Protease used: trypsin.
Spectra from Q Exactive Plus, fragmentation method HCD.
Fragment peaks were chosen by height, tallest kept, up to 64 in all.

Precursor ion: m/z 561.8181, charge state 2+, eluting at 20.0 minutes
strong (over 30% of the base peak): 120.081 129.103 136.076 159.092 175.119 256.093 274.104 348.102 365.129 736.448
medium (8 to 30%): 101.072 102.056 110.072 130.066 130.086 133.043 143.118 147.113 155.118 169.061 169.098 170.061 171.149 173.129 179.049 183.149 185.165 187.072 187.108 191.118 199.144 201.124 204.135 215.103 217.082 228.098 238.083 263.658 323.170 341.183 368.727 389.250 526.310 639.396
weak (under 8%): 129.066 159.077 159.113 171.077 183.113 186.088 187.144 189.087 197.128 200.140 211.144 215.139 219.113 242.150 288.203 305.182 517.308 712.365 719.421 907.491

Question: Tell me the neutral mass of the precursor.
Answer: 1121.622 Da, i.e. (m/z − 1.00728) × 2.

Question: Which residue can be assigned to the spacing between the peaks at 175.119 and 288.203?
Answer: That is a gap of 113.084, so it matches leucine or isoleucine (L/I) (residue mass 113.084).

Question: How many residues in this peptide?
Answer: Peptide length = 10 residues.

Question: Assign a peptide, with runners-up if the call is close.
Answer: EGSIPLHTLR (high, 99%)

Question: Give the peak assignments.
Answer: 102.06 = a1; 110.07 = H immonium; 159.08 = a2; 169.06 = b2-H2O; 175.12 = y1; 187.07 = b2; 256.09 = b3-H2O; 274.10 = b3; 288.20 = y2; 368.73 = y6++; 389.25 = y3; 526.31 = y4; 639.40 = y5; 719.42 = y6-NH3; 736.45 = y6